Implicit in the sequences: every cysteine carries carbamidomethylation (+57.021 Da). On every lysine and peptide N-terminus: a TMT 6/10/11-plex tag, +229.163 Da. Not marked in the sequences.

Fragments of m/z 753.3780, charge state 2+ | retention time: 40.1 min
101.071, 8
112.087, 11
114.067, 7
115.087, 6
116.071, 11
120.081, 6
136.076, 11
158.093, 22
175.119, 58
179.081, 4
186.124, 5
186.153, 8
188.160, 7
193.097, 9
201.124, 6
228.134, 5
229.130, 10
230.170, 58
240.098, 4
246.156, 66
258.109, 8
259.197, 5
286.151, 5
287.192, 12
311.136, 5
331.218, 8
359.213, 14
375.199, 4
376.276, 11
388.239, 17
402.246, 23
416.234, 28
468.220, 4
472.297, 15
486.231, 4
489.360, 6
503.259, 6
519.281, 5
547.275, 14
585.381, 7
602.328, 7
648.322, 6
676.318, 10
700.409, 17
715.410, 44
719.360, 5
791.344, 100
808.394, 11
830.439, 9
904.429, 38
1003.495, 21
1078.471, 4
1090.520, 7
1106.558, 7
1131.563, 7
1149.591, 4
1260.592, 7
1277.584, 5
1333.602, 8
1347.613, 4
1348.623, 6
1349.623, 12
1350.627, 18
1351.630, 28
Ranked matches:
  GEMEDIVQEAR [99%]
Mods: only the fixed ones
Molecular formula: C59[13C]4H105N16[15N]O23S
Error: +1.3 ppm
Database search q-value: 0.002
Neutral mass: 1504.741 Da
Peptide ends: one end was not made by the enzyme
Order not fixed by the main ion series: none
Matched peaks:
| m/z | ion |
|---|---|
| 175.119 | y1 |
| 246.156 | y2 |
| 375.199 | y3 |
| 503.259 | y4 |
| 602.328 | y5 |
| 715.410 | y6 |
| 830.439 | y7 |
| 1090.520 | y9 |
| 287.192 | b1 |
| 416.234 | b2 |
| 547.275 | b3 |
| 676.318 | b4 |
| 791.344 | b5 |
| 904.429 | b6 |
| 1003.495 | b7 |
| 1131.563 | b8 |
| 1260.592 | b9 |
| 158.093 | y1-17 |
| 229.130 | y2-17 |
| 486.231 | y4-17 |
| 259.197 | a1 |
| 388.239 | a2 |
| 519.281 | a3 |
| 648.322 | a4 |
| 228.134 | VQ internal |
| 240.098 | QE-18 internal |
| 258.109 | QE internal |
| 101.071 | immonium Q |
| 112.087 | immonium R-17 |
| 230.170 | tag ion |

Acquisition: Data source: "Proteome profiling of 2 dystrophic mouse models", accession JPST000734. Sample from Mus musculus. Sample details: strain: C57BL/6 background; material: tibialis anterior muscle; health: mixed: healthy and Duchenne muscular dystrophy models; time: 80 weeks of age; multiplexed genotypes: wild type, mdx, mdx52 (3 mice each); fraction: IEF fraction 15. Enzymatic digestion was performed using trypsin. Fragmentation was carried out by HCD, with Q Exactive as the instrument.